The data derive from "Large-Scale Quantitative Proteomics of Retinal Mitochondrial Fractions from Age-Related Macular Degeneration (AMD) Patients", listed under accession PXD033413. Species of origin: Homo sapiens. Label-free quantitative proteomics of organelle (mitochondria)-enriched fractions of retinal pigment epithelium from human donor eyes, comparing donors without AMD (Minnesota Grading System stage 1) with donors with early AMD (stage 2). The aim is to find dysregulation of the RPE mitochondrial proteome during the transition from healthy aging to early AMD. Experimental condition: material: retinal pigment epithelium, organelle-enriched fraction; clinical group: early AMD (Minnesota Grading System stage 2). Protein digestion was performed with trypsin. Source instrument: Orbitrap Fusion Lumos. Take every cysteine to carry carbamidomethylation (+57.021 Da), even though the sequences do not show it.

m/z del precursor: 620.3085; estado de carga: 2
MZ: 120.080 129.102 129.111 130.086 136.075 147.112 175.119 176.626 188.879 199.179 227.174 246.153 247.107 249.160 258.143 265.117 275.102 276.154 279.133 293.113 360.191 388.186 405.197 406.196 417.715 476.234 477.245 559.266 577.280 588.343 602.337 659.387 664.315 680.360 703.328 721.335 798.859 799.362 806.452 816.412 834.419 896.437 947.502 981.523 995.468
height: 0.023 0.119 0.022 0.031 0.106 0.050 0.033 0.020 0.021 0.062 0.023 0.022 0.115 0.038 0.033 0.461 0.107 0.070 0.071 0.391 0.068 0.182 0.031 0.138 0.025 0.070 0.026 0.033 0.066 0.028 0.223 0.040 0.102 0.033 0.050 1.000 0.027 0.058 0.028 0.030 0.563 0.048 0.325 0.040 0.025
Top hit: EYLLGSTAEEK
How sure: near certain
Elemental formula: C54H86N12O21 | Precursor mass error: -0.5 ppm | Share of listed intensity explained: 80% | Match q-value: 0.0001 | Source protein: Eukaryotic translation elongation factor 1 epsilon-1 (EEF1E1, O43324) | Species: Homo sapiens | Order taken from the database: E1-Y2
Assigned peaks:
129.102 → y1-18
130.086 → y1-17
136.075 → imm. Y
147.112 → y1
199.179 → int(LL-28)
227.174 → int(LL)
258.143 → y2-18
265.117 → a2
275.102 → b2-18
276.154 → y2
293.113 → b2
388.186 → b3-18
405.197 → y3
406.196 → b3
417.715 → y8^2
476.234 → y4
559.266 → y5-18
577.280 → y5
664.315 → y6
703.328 → y7-18
721.335 → y7
816.412 → y8-18
834.419 → y8
947.502 → y9